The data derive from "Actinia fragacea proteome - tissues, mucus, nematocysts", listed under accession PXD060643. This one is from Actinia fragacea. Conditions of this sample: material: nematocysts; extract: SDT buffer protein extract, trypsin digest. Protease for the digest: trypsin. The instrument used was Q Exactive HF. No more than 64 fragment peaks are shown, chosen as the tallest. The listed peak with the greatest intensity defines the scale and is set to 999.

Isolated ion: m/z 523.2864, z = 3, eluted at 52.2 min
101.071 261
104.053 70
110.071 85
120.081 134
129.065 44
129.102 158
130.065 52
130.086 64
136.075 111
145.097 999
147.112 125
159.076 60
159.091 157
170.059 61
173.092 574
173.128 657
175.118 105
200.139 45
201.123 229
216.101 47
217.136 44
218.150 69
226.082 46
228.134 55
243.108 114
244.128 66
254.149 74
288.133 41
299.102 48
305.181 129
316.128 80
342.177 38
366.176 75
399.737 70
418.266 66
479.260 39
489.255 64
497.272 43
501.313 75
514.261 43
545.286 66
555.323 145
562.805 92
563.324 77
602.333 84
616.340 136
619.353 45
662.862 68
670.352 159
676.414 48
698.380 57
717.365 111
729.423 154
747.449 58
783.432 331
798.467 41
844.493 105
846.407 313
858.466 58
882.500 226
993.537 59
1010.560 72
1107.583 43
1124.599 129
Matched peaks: [(147.11, "y1 +K"), (218.15, "y2 +A"), (305.18, "y3 +S"), (418.27, "y4 +L"), (555.32, "y5 +H"), (670.35, "y6 +D"), (783.43, "y7 +L"), (882.50, "y8 +V"), (1010.56, "y9 +Q"), (1124.60, "y10 +N"), (562.81, "y10^2"), (619.35, "y11^2 +L"), (662.86, "y12^2 +S"), (698.38, "y13^2 +A"), (173.09, "b2 +TA"), (244.13, "b3 +A"), (129.10, "y1-H2O"), (130.09, "y1-NH3"), (200.14, "y2-H2O"), (201.12, "y2-NH3"), (993.54, "y9-NH3"), (497.27, "y9-NH3^2"), (1107.58, "y10-NH3"), (145.10, "a2"), (159.08, "int. AS"), (228.13, "int. LN"), (243.11, "int. NQ"), (342.18, "int. NQV"), (366.18, "int. LDH"), (479.26, "int. LDHL"), (101.07, "Q immonium"), (110.07, "H immonium")]
Possible identities:
  TAASLNQVLDHLSAK, 0.99
Monoisotopic mass: 1566.8366 Da | Error: +0.5 ppm | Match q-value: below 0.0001 | Neutral mass: 1566.837 Da | Order taken from the database: T1-A2